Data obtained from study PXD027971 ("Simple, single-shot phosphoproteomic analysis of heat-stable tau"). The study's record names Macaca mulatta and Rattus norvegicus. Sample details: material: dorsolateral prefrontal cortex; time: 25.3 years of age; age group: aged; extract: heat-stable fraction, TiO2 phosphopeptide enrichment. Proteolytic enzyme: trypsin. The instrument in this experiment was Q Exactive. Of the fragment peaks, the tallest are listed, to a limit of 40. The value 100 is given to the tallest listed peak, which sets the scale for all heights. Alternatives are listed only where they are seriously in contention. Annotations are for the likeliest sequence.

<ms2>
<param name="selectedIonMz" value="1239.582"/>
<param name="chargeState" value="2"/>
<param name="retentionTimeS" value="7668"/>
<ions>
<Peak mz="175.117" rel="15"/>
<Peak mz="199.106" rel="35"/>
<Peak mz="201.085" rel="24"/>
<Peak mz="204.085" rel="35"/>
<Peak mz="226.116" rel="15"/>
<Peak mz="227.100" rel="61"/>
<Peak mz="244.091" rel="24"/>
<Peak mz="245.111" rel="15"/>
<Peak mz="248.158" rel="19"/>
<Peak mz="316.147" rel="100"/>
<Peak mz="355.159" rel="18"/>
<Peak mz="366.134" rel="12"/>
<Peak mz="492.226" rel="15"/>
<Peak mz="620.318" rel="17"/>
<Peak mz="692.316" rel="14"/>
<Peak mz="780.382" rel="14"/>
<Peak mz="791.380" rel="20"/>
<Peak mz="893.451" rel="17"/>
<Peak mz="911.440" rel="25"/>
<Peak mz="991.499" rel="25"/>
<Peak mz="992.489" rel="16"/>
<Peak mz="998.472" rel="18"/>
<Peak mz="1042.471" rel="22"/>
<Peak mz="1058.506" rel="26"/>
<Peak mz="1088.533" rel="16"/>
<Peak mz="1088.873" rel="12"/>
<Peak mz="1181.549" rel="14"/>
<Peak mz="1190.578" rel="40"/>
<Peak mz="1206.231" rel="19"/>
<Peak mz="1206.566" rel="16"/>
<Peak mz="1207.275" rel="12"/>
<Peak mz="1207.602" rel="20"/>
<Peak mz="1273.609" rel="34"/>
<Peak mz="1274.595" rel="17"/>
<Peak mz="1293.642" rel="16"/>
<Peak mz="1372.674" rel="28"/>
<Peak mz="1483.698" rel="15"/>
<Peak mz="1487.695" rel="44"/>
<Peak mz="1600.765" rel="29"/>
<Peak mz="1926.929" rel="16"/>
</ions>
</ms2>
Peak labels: 248.158 = y2+, 492.226 = y4+, 620.318 = y5+, 780.382 = b8-H3PO4+, 893.451 = b9-H3PO4+, 911.440 = y8+, 998.472 = y18-H3PO4++, 1058.506 = y9+, 1190.578 = precursor-H3PO4++, 1273.609 = y11+, 1372.674 = y12+, 1487.695 = y13+, 1600.765 = y14+, 1926.929 = y17+
ID: LGDVS(ph)PTQIDVSQFGSFKEDTK
ID confidence: 98%
Could also be: nothing close
Modified residues: phosphorylation on S5; Molecular formula: C105H165N26O41P; Theoretical neutral mass: 2477.1363 Da; Cleavages seen: 10 of 21; Measured neutral mass: 2477.149 Da; Order taken from the database: L1-S5, P6-Q8, S12-Q13, G15-F17, E19-D20, T21-K22